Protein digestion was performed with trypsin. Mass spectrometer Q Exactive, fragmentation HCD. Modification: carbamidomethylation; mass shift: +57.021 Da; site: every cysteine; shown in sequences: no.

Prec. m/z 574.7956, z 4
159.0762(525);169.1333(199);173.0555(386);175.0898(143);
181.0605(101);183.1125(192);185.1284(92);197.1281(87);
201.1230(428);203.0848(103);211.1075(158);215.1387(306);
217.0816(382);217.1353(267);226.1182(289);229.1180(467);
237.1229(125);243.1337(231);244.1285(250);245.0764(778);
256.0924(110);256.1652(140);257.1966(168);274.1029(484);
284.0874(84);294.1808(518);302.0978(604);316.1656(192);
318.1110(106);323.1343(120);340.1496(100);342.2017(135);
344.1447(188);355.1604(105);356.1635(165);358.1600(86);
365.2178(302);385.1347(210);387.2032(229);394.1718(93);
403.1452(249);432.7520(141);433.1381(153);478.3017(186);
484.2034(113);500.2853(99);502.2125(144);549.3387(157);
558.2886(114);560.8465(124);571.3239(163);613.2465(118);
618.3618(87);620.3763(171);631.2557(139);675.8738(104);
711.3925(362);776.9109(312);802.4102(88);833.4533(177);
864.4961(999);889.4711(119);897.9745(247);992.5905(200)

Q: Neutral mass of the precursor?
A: 2295.153 Da, i.e. (m/z − 1.00728) × 4.

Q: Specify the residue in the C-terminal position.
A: K, lysine.

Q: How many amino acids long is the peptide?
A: 21 residues long.

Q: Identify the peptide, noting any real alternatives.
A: TGDEVELMADDKKPFAALAFK
Estimated probability: 99%

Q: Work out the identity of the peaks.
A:
* 294.1808 = y2
* 365.2178 = y3
* 183.1125 = y3²⁺
* 478.3017 = y4
* 549.3387 = y5
* 620.3763 = y6
* 864.4961 = y8
* 432.7520 = y8²⁺
* 992.5905 = y9
* 560.8465 = y10²⁺
* 618.3618 = y11²⁺
* 675.8738 = y12²⁺
* 711.3925 = y13²⁺
* 776.9109 = y14²⁺
* 833.4533 = y15²⁺
* 897.9745 = y16²⁺
* 159.0762 = b2
* 274.1029 = b3
* 403.1452 = b4
* 502.2125 = b5
* 631.2557 = b6
* 256.0924 = b3-H2O
* 385.1347 = b4-H2O
* 484.2034 = b5-H2O
* 613.2465 = b6-H2O
* 173.0555 = GD internal
* 175.0898 = MA-CO internal
* 185.1284 = AL internal
* 201.1230 = EV-CO internal
* 203.0848 = MA internal
* 211.1075 = EV-H2O internal
* 215.1387 = EL-CO internal
* 217.0816 = DE-CO internal
* 229.1180 = EV internal
* 243.1337 = EL internal
* 244.1285 = DK internal
* 245.0764 = DE internal
* 256.1652 = AAL internal
* 257.1966 = KK internal
* 284.0874 = GDE-H2O internal
* 302.0978 = GDE internal
* 316.1656 = LMA internal
* 318.1110 = MAD internal
* 340.1496 = EVE-H2O internal
* 342.2017 = VEL internal
* 344.1447 = DEV internal
* 358.1600 = EVE internal
* 387.2032 = PFAA internal
* 433.1381 = MADD internal
* 500.2853 = PFAAL internal
* 571.3239 = PFAALA internal